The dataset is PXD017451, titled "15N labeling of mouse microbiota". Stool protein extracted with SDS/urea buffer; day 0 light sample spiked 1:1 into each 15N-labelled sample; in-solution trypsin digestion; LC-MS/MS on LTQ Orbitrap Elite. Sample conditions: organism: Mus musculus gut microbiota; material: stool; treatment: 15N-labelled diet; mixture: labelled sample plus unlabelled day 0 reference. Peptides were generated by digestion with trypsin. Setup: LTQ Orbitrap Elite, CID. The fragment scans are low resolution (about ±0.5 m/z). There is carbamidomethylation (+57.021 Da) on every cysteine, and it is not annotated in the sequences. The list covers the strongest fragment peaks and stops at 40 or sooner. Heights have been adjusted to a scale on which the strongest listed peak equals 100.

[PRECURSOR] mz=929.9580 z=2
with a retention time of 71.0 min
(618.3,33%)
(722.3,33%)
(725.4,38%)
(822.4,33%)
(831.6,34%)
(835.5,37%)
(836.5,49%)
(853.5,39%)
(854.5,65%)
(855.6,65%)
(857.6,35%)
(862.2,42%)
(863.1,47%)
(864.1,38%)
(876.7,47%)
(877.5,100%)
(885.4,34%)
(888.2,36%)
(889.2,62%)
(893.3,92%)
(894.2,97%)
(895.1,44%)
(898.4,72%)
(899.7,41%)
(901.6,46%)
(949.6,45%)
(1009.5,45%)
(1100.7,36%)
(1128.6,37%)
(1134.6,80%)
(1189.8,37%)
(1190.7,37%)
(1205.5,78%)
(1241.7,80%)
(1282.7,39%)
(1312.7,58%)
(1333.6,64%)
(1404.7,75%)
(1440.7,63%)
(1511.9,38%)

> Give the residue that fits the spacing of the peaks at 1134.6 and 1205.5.
Difference 70.9, in line with alanine (A) (residue mass 71.0).

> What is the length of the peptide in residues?
Residues: 18.

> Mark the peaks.
y(6)	618.3
y(9)	949.6
y(11)	1134.6
y(12)	1205.5
y(13)	1333.6
y(14)	1404.7
b(7)	725.4
b(11)	1128.6
b(12)	1241.7
b(13)	1312.7
b(14)	1440.7
b(15)	1511.9

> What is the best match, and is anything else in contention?
1. NNILAQAGQSMLAQANQS, very high, 99%

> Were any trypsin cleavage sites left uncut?
Missed sites: 0.

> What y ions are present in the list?
y6, y9, y11, y12, y13 and y14.

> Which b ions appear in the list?
b7, b11, b12, b13, b14 and b15.